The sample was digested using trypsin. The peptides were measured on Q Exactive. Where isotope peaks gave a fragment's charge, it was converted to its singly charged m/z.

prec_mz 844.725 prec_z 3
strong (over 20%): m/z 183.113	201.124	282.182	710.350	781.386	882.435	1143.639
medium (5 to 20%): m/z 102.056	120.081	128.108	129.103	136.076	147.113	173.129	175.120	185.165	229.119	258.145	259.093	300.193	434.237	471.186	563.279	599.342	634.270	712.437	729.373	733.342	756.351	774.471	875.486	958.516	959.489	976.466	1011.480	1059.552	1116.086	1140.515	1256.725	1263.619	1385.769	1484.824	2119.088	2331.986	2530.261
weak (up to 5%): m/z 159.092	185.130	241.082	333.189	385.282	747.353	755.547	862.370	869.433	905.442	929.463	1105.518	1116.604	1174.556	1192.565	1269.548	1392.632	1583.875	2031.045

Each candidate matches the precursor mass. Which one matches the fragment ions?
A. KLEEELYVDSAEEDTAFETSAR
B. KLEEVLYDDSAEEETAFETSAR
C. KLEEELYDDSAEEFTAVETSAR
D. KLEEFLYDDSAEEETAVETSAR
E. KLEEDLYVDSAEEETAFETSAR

Choose B, KLEEVLYDDSAEEETAFETSAR.

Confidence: firm
Identified fragments:
y_1 175.12
y_3 333.19
y_4 434.24
y_5 563.28
y_6 710.35
y_7 781.39
y_8 882.44
y_9 1011.48
y_10 1140.52
y_11 1269.55
b_5 599.34
b_6 712.44
b_7 875.49
b_10 1192.57
b_11 1263.62
b_12 1392.63
b_10-H2O 1174.56
Imm-E 102.06
Imm-F 120.08
Imm-Y 136.08